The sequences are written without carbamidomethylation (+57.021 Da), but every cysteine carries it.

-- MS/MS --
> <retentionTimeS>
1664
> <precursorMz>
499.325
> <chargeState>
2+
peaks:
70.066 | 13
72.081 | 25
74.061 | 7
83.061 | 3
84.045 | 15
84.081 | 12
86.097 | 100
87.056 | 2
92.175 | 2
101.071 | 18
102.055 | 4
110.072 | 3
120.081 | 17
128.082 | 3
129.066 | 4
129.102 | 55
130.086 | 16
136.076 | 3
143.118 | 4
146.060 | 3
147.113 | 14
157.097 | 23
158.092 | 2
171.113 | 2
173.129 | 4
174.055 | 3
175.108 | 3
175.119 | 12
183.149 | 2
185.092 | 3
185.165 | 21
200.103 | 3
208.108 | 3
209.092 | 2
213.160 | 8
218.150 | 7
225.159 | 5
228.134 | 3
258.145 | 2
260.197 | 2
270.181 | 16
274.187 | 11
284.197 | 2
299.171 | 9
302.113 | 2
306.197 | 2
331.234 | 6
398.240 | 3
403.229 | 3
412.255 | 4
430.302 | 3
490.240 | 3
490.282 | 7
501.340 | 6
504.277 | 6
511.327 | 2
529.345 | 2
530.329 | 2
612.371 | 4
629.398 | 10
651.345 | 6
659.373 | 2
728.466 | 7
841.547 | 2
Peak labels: {"y1": 147.113, "y2": 218.150, "y3": 331.234, "y4": 430.302, "y5": 501.340, "y6": 629.398, "y7": 728.466, "y8": 841.547, "b2": 157.097, "b3": 270.181, "y1-NH3": 130.086, "y6-NH3": 612.371, "a2": 129.102, "internal AV-CO": 143.118, "internal AV": 171.113, "internal VL-CO": 185.165, "internal QA": 200.103, "internal VL": 213.160, "internal VQ": 228.134, "internal AVI": 284.197, "internal VQA": 299.171, "internal VQAV": 398.240, "internal LVQA": 412.255, "imm. V": 72.081, "imm. Q-NH3": 84.045, "imm. K-NH3": 84.081, "imm. L/I": 86.097, "imm. Q": 101.071}
Top hit: GVLVQAVIAK
Probability: 99%
Modified residues: none
Intensity explained: 72%
From protein: Glutaredoxin (VSAL_I1529, B6ELB1)
Location: 88-97
Taxon: Aliivibrio salmonicida

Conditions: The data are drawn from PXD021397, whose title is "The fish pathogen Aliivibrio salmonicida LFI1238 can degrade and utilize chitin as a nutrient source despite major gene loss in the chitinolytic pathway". Derived from Aliivibrio salmonicida LFI1238. Conditions of this sample: strain: LFI1238; medium: minimal medium with 1% beta-chitin as sole carbon source; time: mid-exponential phase. Digestion protease: trypsin. Fragmentation by HCD; spectra measured on Q Exactive.